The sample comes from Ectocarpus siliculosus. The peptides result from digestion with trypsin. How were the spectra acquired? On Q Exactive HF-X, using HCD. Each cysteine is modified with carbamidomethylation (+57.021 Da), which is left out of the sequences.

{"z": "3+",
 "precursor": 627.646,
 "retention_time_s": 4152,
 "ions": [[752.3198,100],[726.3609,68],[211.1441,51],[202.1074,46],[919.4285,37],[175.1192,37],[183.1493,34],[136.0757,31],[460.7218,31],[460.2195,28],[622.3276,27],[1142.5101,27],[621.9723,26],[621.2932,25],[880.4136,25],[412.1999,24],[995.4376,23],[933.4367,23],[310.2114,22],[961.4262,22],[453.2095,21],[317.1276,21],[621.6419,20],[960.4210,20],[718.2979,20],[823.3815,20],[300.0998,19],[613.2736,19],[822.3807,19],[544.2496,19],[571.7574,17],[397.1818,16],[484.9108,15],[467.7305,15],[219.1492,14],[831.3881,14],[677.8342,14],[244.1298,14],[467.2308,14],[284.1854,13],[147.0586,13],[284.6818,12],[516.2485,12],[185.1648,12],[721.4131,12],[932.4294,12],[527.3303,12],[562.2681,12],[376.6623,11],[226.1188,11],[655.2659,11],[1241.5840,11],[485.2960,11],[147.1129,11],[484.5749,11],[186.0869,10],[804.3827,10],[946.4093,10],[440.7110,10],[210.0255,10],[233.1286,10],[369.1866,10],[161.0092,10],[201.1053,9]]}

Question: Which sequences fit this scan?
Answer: QGMLPLVFDKPSDYDR (99%)

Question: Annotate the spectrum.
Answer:
imm. Y 136.0757
y1 175.1192
internal LP-CO 183.1493
b2 186.0869
internal LP 211.1441
internal DK 244.1298
b3-NH3 300.0998
internal PLV 310.2114
b3 317.1276
y6 2+ 376.6623
b4-H2O 412.1999
y7 2+ 440.7110
y3 453.2095
y9 2+ 571.7574
y10 2+ 621.2932
parent-H2O 3+ 621.6419
parent-NH3 3+ 621.9723
y5 655.2659
y11 2+ 677.8342
y12 2+ 726.3609
y6 752.3198
y7 880.4136
y8 995.4376
y9 1142.5101
y10 1241.5840

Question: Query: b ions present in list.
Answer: b2 and b3.